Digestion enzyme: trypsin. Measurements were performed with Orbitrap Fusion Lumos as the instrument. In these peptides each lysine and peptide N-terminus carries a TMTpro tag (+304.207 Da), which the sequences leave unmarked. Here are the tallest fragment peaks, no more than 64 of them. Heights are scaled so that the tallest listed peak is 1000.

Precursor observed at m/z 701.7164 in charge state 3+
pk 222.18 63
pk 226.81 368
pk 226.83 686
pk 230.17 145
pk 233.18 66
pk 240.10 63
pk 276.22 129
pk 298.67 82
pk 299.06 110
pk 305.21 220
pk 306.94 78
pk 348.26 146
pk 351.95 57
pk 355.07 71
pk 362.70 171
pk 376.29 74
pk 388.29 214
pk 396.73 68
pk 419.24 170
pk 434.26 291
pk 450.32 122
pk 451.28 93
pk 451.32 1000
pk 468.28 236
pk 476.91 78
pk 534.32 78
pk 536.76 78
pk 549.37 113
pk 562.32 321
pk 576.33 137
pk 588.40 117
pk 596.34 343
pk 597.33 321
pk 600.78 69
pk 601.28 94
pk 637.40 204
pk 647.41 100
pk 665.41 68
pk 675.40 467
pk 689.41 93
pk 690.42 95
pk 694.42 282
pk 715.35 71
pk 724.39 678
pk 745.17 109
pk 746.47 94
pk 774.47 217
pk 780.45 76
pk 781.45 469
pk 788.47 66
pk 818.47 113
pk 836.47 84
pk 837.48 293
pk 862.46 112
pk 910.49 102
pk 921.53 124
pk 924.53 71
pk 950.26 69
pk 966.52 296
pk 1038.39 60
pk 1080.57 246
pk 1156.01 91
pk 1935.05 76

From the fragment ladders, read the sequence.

The 3+ precursor at m/z 701.7164 corresponds to a neutral mass of 2102.127 Da.

The y series is read from the C-terminus and starts from water plus a proton (19.018):
y1 451.32: +432.30 = K(+304.21)
y2 637.40: +186.08 = W
y3 694.42: +57.02 = G
y4 781.45: +87.03 = S
y5 910.49: +129.04 = E
What remains between the final y ion and the whole peptide (MH+)? 1192.64 = an unresolved gap

b ladder, starting at 1.007 for a proton, read from the N-terminus:
b1 468.28: +467.27 = Y with the terminal +304.21
b2 596.34: +128.06 = Q
b3 724.39: +128.05 = Q
b4 837.48: +113.09 = L/I
b5 966.52: +129.04 = E
b6 1080.57: +114.05 = N

Across the two ladders, b 1080.57 to the complement of y 910.49: 113.08 = L/I

This spectrum was matched to YQQLENLESGWK, which has a computed mass of 2102.129 Da. Caveat: nothing in these steps tells L from I.

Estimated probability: 99%
What each peak is:
- 451.32: y1 +K
- 637.40: y2 +W
- 694.42: y3 +G
- 781.45: y4 +S
- 910.49: y5 +E
- 468.28: b1 +Y
- 596.34: b2 +Q
- 724.39: b3 +Q
- 837.48: b4 +L
- 966.52: b5 +E
- 1080.57: b6 +N
- 305.21: tag ion